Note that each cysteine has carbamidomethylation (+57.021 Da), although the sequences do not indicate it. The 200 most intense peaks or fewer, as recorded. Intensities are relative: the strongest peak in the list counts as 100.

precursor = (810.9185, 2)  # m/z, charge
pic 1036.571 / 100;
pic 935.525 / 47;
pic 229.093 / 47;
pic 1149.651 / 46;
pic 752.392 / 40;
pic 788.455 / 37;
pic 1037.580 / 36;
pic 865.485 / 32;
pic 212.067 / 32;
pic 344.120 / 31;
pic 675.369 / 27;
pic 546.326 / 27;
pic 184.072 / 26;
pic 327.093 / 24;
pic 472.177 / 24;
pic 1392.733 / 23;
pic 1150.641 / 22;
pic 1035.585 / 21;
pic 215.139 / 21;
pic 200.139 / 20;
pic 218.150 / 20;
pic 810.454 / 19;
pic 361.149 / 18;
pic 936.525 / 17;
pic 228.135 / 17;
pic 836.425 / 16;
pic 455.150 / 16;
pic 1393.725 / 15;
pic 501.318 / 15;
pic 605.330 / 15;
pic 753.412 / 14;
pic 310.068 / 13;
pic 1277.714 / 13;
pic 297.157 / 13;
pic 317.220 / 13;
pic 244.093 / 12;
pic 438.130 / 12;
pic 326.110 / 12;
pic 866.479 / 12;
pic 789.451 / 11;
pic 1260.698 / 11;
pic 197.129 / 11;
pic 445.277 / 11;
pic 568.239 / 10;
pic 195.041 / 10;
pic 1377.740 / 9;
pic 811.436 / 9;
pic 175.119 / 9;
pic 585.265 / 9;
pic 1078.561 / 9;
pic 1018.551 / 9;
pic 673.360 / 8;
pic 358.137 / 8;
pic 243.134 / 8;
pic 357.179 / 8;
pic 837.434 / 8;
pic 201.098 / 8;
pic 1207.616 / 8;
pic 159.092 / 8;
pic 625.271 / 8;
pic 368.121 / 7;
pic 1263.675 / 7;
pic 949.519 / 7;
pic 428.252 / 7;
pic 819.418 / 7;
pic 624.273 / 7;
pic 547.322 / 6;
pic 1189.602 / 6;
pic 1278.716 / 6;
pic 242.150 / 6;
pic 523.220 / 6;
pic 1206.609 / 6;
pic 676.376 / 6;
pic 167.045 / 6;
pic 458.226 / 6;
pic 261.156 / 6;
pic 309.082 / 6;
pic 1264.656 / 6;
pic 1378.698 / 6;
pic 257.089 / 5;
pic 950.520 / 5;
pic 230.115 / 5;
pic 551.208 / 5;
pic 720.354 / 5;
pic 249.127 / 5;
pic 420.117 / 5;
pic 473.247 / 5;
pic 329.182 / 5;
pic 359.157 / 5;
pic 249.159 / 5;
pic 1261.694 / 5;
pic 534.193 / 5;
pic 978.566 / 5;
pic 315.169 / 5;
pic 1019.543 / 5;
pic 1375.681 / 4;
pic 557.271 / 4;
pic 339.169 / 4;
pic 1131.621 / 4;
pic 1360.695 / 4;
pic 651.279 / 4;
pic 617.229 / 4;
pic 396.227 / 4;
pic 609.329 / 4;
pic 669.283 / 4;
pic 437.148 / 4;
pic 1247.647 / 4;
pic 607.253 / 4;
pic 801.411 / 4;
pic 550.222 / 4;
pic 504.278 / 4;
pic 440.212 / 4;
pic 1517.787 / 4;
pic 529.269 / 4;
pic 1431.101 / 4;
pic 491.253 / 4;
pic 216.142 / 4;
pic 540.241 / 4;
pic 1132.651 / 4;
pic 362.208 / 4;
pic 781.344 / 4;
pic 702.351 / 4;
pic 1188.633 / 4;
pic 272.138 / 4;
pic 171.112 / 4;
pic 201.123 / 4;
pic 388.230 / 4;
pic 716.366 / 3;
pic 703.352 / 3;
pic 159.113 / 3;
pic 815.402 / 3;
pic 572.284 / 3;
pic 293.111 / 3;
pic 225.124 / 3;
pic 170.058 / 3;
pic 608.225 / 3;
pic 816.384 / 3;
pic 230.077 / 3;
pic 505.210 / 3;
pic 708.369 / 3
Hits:
* NNDQLTFLETQVAK - confident
Mods: none
Formula: C70H113N19O25
Precursor mass error: +4.3 ppm
Annotation:
internal VA	171.11
internal LT-H2O	197.13
y2-H2O+	200.14
a2+	201.10
y2-NH3+	201.12
b2-NH3+	212.07
internal LT	215.14
internal LT iso1	216.14
y2+	218.15
internal QV	228.14
b2+	229.09
internal ND	230.08
internal TQ	230.12
internal QL	242.15
internal DQ	244.09
y3+	317.22
b3-H2O+	326.11
b3-NH3+	327.09
internal TQV	329.18
b3+	344.12
internal NDQ	358.14
internal ETQ	359.16
internal LTF	362.21
y4-NH3+	428.25
y4+	445.28
b4-NH3+	455.15
internal DQLT	458.23
b4+	472.18
internal TFLE	491.25
y5+	546.33
a5+	557.27
b5-NH3+	568.24
b5+	585.27
b6-NH3+	669.28
y6+	675.37
y6+ iso1	676.38
y7+	788.46
y8+	935.53
y8+ iso1	936.53
y9-H2O+	1018.55
y9+	1036.57
y9+ iso1	1037.58
y10+	1149.65
y11-NH3+	1260.70
y11-NH3+ iso1	1261.69
y11+	1277.71
y11+ iso1	1278.72
y12+	1392.73
y12+ iso1	1393.73
Probably co-isolated: EINNNGLIFTTVER/2 at m/z 810.43, with y1+ 175.12, b2+ 243.13, b3+ 357.18, y4+ 504.28, y5+ 605.33, y6+ 752.39, y7+ 865.49, y8+ 978.57, y9+ 1035.59, y11+ 1263.68

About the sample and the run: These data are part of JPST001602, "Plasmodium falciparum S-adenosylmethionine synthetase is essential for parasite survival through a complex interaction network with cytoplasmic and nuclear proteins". Conditions of this sample: organism: Plasmodium falciparum; strain: NF54; extract: streptavidin pull-down of biotinylated proteins; method: nanoLC-MS/MS Orbitrap Exploris 480 DDA positive mode. Enzyme: trypsin. Fragmentation mode: HCD.